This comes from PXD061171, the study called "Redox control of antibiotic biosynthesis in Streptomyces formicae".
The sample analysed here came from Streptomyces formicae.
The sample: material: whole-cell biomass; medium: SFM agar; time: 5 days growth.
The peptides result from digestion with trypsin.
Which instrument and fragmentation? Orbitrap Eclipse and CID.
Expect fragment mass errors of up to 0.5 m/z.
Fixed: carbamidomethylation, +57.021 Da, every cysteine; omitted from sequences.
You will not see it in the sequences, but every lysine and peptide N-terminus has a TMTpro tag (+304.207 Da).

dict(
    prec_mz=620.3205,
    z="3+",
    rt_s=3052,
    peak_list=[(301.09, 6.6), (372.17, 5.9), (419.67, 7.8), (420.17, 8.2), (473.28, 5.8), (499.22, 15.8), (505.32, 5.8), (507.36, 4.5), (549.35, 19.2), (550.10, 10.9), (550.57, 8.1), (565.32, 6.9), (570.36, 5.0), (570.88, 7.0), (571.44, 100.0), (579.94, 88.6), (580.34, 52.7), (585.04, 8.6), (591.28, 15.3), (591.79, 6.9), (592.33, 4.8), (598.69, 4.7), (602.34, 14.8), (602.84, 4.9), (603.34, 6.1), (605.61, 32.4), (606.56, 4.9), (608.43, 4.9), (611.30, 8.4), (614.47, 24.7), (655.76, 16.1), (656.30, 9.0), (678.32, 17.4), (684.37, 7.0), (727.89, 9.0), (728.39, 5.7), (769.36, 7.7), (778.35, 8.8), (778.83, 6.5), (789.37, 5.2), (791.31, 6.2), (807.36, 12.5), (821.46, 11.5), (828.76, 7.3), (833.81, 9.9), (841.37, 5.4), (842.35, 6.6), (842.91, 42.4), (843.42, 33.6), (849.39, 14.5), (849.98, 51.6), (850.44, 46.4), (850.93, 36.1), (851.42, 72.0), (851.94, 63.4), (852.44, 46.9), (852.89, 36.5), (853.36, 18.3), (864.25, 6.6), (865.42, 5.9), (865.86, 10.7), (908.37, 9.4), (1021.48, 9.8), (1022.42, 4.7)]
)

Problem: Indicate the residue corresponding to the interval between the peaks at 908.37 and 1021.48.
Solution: Measured gap 113.11 versus residue mass 113.08: a match to leucine or isoleucine (L/I).

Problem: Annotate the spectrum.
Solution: 549.35 -> y5, 678.32 -> y6 +E, 807.36 -> y7 +E, 908.37 -> y8 +T, 1021.48 -> y9 +L, 420.17 -> b4 2+, 591.28 -> b7 2+ +LTE, 655.76 -> b8 2+ +E, 684.37 -> b9 2+ +G, 778.35 -> b11 2+ +ST, 842.91 -> b12 2+ +E, 789.37 -> y7-H2O, 821.46 -> b4-NH3, 614.47 -> prec-H2O 3+, 1022.42 -> y9 M+1

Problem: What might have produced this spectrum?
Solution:
1) TRFELTEEGSTER (prob. 99%)

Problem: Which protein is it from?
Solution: GTP 3',8-cyclase (moaA, A0A291Q5G7), residues 216 to 228.

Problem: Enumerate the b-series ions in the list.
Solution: b4, b7, b8, b9, b11 and b12.